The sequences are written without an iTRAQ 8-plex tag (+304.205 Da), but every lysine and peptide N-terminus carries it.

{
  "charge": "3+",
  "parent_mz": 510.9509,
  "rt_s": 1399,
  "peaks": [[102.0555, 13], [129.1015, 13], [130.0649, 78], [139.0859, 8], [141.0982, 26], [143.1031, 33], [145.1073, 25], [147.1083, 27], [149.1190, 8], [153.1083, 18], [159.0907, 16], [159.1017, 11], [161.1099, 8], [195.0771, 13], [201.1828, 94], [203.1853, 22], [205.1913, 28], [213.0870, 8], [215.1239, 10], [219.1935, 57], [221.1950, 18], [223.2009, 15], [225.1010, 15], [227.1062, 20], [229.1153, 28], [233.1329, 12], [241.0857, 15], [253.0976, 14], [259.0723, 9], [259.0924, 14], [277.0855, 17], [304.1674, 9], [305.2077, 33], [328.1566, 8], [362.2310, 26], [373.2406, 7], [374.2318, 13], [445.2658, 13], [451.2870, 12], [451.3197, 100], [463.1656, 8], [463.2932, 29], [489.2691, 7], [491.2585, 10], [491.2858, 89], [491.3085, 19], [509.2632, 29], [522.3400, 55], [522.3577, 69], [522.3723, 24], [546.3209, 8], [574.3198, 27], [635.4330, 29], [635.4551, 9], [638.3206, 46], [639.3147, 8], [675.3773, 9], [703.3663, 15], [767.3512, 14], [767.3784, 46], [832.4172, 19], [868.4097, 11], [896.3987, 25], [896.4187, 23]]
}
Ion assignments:
451.3197  y1 +K
522.3577  y2 +A
635.4330  y3 +L
491.2858  b1 +W
638.3206  b2 +M[Oxidation]
767.3784  b3 +E
896.4187  b4 +E
374.2318  y4-NH3²⁺
703.3663  b3-CH4SO
832.4172  b4-CH4SO
463.2932  a1
868.4097  a4
102.0555  E immonium
159.0907  W immonium
639.3147  b2 isotope
Likeliest peptide: WM[Oxidation]EELAK
Match confidence: firm
Calculated mass: 1529.8373 Da; Matched intensity: 34%; Order taken from the database: none

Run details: Sample: Thermococcus eurythermalis. Conditions of this sample: strain: A501; material: cells; medium: Thermococcales rich medium; time: mid-exponential phase; mixed conditions: pH 4, pH 7 (control), pH 9; genome: CP008887-CP008888. Cleaved with trypsin. Analysis was carried out on TripleTOF 5600.